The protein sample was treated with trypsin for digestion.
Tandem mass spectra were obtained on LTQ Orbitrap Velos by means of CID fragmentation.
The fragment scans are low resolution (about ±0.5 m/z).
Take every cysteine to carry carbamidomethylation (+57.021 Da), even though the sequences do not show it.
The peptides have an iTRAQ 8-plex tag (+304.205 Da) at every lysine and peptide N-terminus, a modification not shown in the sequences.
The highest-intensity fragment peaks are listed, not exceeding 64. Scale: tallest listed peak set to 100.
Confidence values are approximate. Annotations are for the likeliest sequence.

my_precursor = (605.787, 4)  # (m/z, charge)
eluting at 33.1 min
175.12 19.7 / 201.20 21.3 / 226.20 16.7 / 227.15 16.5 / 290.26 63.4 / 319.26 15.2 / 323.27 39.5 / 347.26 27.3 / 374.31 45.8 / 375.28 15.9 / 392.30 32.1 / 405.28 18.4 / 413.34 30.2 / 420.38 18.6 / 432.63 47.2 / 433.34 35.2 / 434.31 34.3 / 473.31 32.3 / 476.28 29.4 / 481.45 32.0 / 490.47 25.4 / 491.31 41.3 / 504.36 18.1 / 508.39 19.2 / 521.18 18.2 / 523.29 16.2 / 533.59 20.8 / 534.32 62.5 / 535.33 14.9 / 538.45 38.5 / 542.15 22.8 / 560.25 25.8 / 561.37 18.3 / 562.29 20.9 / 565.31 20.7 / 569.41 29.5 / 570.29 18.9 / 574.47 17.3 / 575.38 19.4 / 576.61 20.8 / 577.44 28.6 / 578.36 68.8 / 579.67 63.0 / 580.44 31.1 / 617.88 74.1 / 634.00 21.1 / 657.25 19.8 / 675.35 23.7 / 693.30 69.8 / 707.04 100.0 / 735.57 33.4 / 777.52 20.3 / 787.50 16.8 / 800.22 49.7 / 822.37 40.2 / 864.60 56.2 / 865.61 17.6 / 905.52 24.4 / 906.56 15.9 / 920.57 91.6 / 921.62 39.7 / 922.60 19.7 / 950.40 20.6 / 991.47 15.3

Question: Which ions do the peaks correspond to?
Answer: [(175.12, "y1"), (319.26, "y3"), (434.31, "y4"), (578.36, "y6"), (693.30, "y7"), (347.26, "y7^2+"), (822.37, "y8"), (476.28, "y9^2+"), (569.41, "y11^2+"), (617.88, "y12^2+"), (481.45, "b5^2+"), (707.04, "b9^2+"), (735.57, "b10^2+"), (800.22, "b11^2+"), (950.40, "b14^2+"), (675.35, "y7-H2O"), (991.47, "y10-NH3"), (560.25, "y11-H2O^2+ or y6-H2O"), (864.60, "b4 or b12^2+")]

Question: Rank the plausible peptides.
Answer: RFQQPPQPEGEEDGSDGSR [almost certain]

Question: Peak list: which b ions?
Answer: b5, b9, b10, b11 and b14.

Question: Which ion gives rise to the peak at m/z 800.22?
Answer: At m/z 800.22 the ion is b11^2+, which denotes the first 11 residues (RFQQPPQPEGE), charge 2+.